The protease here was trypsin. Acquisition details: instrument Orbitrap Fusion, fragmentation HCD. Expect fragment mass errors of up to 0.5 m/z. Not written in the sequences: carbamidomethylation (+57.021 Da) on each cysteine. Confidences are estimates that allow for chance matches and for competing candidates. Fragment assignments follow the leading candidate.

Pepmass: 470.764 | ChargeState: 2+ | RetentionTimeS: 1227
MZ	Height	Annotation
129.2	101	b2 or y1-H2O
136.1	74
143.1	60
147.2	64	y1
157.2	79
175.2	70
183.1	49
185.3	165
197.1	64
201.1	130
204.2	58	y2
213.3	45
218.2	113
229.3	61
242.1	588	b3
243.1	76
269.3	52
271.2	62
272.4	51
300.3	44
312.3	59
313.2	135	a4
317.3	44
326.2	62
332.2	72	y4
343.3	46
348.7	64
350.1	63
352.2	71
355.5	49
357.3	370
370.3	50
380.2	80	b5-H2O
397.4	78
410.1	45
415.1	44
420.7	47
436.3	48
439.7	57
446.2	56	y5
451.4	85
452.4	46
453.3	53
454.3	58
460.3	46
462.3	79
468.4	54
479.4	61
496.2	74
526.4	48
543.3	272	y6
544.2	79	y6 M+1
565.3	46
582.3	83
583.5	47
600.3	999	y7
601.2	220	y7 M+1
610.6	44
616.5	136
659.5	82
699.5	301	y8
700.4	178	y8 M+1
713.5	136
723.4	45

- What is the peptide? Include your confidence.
  AGLVGPNGAGK, confident

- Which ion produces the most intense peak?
  The peak at m/z 600.3 is y7: the last 7 residues (GPNGAGK), charge 1+.

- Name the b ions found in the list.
  b3.